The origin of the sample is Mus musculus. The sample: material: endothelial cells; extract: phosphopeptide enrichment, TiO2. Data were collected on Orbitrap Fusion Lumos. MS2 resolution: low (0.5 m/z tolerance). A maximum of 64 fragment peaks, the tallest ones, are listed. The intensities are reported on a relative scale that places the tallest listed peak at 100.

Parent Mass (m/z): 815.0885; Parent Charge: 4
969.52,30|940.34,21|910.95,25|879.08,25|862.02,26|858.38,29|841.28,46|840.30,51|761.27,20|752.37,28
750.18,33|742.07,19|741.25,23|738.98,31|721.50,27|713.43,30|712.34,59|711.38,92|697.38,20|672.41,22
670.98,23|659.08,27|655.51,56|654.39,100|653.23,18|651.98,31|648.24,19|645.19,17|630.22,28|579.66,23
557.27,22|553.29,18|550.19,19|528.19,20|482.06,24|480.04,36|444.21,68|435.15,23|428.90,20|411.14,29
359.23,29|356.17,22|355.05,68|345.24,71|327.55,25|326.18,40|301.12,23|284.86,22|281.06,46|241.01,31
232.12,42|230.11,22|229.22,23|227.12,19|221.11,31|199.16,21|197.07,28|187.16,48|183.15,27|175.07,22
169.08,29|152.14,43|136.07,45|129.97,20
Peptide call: TIGENDEVPVEPES[+79.9663]DS[+79.9663]GDEEEEGPIVLGR (90%)
Chemical formula: C128H203N33O62P2; Monoisotopic mass: 3256.3222 Da; Explained intensity: 35%; Source protein: Probable ATP-dependent RNA helicase DDX27 (Ddx27, Q921N6); Position in protein: 10-38; Organism: Mus musculus
Peak assignments: 175.07 (y(1)); 187.16 (a(2)); 197.07 (b(2)-H2O); 232.12 (y(2)); 345.24 (y(3)); 444.21 (y(4)); 557.27 (y(5)); 630.22 (b(6)); 654.39 (y(6)); 655.51 (y(6) isotope); 711.38 (y(7)); 741.25 (b(7)-H2O); 840.30 (b(8)-H2O or y(8)); 858.38 (b(8)); 940.34 (y(17)-H3PO4++); 969.52 (y(9))